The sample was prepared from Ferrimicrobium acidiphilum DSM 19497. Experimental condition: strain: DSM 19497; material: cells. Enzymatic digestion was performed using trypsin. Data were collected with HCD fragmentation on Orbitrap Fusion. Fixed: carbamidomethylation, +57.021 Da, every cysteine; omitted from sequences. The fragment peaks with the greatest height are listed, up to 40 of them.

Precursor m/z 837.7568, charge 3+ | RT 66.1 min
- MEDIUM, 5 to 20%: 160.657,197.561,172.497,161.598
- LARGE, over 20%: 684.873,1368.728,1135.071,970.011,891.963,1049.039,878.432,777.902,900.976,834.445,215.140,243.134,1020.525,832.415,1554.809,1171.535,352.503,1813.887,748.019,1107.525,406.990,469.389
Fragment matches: y13+ (1368.728) | y13++ (684.873) | y14+ +W (1554.809) | y14++ (777.902) | y15++ +I (834.445) | y16++ +D (891.963) | y18++ +GV (970.011) | y19++ +T (1020.525) | y20++ +G (1049.039) | y22++ +GD (1135.071) | b2+ +IE (243.134) | a2+ (215.140)
Best match: IEGDGTGVDIWPAAQHVFDTALAK
Estimated confidence: very likely, 90%
Also possible: none
Mods: none; Formula: C113H171N29O36; Precursor mass error: +1.8 ppm; Intensity explained: 66%; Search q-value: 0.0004; Source protein: Isocitrate dehydrogenase [NADP] (icd2, A0A0D8FUQ2); Precursor neutral mass: 2510.249 Da; Termini: one end was not made by the enzyme; Residues the ladder does not order: I1-E2, G3-D4, G7-V8, P12-K24